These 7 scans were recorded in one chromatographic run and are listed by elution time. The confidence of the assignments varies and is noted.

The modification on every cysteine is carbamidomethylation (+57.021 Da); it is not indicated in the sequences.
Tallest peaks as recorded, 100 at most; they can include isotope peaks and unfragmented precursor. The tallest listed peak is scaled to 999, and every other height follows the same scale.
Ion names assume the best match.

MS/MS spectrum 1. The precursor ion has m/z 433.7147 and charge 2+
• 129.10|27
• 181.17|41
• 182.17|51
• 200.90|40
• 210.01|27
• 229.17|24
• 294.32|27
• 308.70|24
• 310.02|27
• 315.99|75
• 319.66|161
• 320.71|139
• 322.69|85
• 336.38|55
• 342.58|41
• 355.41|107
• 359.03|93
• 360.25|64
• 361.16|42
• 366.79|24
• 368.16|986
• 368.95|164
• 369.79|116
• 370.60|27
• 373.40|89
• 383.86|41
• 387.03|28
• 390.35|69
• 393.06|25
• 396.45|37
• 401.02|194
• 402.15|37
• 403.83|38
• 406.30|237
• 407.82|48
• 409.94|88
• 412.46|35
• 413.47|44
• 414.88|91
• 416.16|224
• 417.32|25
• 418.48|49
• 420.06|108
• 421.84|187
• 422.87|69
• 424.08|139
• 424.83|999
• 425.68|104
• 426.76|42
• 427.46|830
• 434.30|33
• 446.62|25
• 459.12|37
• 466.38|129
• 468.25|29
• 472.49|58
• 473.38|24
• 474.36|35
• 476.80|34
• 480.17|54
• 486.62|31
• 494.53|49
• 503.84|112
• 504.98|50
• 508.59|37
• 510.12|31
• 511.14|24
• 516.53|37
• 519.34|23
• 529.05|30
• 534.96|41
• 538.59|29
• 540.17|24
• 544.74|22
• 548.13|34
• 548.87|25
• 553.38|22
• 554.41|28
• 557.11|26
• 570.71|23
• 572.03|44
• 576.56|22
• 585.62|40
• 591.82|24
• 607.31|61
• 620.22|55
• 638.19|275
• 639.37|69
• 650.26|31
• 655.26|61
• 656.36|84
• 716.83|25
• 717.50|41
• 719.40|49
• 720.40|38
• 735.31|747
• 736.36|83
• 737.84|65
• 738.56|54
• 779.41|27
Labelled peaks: 310.02 (y2); 466.38 (y3); 638.19 (y5); 319.66 (y5 2+); 735.31 (y6); 368.16 (y6 2+); 229.17 (b2); 401.02 (b4); 557.11 (b5); 540.17 (b5-NH3); 424.83 (precursor-H2O 2+); 402.15 (b4 13C); 639.37 (y5 13C); 736.36 (y6 13C)
Suggested sequence: MPGDRYK
Estimated confidence: 0.35

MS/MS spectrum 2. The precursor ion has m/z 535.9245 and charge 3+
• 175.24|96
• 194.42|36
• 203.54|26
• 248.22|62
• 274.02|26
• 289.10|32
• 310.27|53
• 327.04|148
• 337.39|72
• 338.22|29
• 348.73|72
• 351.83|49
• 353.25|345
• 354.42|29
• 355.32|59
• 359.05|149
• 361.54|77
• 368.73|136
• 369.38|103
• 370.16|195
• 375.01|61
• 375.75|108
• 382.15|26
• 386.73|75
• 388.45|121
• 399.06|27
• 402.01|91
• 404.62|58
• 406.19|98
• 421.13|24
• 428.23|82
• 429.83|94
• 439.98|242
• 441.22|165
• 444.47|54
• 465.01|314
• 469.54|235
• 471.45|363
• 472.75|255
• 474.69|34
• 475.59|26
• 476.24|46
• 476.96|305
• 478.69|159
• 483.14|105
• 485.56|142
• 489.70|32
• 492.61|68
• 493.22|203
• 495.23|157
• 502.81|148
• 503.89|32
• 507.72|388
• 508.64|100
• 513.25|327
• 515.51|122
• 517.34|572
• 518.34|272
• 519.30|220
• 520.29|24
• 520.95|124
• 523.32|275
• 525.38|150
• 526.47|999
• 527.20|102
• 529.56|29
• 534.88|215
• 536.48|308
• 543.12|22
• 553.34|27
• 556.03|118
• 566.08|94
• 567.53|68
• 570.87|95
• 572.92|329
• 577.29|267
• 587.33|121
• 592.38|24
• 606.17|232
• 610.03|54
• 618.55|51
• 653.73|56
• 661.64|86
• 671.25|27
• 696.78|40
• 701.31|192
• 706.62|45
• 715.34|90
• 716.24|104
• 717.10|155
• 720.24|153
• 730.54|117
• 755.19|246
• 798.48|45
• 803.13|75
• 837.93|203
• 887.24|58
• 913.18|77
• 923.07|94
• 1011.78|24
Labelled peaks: none made
Suggested sequence: none found

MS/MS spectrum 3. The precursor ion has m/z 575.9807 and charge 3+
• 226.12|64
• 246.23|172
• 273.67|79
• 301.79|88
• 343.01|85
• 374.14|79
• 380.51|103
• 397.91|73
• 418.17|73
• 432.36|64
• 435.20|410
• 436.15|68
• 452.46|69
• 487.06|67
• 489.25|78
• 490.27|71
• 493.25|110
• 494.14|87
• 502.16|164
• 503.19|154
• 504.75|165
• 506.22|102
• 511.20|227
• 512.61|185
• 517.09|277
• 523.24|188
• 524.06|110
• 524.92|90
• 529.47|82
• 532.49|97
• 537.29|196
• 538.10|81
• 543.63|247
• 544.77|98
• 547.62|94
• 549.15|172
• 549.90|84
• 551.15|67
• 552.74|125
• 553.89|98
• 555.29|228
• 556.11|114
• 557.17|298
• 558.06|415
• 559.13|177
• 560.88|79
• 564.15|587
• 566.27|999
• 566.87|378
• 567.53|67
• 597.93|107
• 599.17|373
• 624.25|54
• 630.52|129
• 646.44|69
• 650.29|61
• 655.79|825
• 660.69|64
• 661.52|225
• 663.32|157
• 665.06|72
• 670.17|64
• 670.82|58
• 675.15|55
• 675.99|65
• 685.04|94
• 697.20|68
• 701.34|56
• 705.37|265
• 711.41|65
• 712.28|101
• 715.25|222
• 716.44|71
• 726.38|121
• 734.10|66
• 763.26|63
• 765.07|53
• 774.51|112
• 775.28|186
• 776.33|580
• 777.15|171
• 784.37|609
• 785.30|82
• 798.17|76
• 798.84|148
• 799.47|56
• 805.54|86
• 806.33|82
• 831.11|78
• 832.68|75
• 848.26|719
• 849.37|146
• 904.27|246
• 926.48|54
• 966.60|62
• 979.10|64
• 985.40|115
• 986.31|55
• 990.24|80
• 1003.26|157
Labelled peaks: none made
Suggested sequence: no confident match

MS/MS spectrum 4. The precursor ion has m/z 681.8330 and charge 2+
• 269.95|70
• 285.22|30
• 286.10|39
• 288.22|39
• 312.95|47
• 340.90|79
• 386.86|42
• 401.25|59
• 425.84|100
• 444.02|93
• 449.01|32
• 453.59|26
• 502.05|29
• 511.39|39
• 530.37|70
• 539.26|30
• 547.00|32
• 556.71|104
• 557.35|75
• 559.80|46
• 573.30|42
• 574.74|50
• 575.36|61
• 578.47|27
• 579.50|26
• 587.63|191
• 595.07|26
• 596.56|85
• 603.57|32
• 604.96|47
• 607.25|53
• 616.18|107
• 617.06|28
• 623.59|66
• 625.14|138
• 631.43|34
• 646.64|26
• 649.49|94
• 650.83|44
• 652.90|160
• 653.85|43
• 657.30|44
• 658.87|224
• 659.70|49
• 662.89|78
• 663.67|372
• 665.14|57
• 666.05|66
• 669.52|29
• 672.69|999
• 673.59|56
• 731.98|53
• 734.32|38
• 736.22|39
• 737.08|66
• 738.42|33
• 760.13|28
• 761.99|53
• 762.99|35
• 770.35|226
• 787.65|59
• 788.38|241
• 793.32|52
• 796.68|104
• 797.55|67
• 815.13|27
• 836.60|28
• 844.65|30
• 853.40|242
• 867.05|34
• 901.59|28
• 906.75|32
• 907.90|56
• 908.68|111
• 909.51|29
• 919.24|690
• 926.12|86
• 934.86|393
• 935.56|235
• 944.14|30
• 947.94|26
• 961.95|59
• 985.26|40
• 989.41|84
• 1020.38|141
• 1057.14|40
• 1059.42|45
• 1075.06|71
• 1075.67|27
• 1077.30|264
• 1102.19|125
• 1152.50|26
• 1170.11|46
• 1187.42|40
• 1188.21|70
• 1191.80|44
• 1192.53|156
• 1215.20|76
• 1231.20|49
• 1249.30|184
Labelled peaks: none made
Suggested sequence: unassigned

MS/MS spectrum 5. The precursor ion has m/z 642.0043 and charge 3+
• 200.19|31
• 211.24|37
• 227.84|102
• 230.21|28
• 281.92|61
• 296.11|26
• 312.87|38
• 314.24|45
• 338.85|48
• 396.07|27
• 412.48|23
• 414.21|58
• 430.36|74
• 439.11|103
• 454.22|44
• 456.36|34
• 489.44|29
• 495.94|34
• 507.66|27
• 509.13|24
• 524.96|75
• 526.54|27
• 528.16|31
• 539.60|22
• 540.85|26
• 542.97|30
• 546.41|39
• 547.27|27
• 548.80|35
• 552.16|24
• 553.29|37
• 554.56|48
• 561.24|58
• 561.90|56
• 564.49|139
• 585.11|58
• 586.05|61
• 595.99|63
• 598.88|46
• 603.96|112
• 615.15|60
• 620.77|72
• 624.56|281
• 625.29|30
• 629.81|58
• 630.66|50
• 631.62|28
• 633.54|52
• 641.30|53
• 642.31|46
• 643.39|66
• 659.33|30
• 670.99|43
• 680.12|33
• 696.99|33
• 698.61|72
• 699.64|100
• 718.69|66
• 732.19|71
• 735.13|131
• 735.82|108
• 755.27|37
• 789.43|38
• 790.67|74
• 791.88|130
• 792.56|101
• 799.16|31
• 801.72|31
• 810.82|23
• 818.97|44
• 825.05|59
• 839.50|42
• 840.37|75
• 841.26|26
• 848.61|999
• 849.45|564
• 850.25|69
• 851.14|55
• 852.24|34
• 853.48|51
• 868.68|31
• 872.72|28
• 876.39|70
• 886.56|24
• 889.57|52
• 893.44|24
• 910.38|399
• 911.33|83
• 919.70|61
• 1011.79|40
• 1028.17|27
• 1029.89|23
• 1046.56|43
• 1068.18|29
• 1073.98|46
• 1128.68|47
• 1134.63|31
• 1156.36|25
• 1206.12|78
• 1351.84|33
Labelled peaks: none made
Suggested sequence: none found

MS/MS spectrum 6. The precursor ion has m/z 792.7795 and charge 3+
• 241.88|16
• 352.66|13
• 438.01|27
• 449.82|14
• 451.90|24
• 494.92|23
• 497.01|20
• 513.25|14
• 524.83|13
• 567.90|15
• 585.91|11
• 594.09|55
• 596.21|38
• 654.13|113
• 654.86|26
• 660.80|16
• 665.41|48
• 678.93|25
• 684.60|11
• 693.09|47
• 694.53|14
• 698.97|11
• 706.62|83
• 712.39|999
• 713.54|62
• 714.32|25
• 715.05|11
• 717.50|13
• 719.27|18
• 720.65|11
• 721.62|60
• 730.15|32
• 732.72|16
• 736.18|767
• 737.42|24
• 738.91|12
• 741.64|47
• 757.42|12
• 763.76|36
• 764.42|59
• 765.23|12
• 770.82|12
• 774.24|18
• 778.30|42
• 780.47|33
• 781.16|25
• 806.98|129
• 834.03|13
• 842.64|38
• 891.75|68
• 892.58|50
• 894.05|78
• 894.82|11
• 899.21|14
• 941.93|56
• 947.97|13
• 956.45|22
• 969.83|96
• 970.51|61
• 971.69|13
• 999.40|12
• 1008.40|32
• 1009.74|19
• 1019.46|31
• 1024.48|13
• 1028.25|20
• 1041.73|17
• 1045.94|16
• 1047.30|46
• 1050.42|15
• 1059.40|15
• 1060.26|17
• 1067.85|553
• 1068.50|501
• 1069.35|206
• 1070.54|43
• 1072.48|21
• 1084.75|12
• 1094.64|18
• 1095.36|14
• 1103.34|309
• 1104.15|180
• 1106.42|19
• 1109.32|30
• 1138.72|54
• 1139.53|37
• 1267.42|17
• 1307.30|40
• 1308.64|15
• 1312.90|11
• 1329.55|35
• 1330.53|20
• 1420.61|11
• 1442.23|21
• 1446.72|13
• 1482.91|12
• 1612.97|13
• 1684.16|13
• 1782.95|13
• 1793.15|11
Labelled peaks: none made
Suggested sequence: unknown

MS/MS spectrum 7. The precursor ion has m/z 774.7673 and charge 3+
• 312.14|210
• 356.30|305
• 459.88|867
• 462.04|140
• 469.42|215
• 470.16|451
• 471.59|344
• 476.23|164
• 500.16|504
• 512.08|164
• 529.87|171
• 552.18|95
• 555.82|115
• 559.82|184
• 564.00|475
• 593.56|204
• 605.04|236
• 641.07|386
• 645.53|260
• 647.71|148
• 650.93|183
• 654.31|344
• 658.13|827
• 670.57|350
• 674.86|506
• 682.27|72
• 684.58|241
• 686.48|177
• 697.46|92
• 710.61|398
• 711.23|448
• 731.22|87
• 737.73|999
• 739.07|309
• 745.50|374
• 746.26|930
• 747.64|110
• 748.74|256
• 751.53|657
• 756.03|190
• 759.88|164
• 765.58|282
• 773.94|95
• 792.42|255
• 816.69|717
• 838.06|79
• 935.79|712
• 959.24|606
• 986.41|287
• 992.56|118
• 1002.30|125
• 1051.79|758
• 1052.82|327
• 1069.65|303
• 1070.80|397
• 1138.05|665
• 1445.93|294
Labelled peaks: none made
Suggested sequence: not identified

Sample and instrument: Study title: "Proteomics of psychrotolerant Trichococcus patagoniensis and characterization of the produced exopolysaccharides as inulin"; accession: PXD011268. Species: Trichococcus patagoniensis. Proteolysis was carried out with trypsin. Fragmentation by CID; spectra measured on LTQ Orbitrap. Low-resolution MS/MS; allow 0.5 m/z on fragment masses.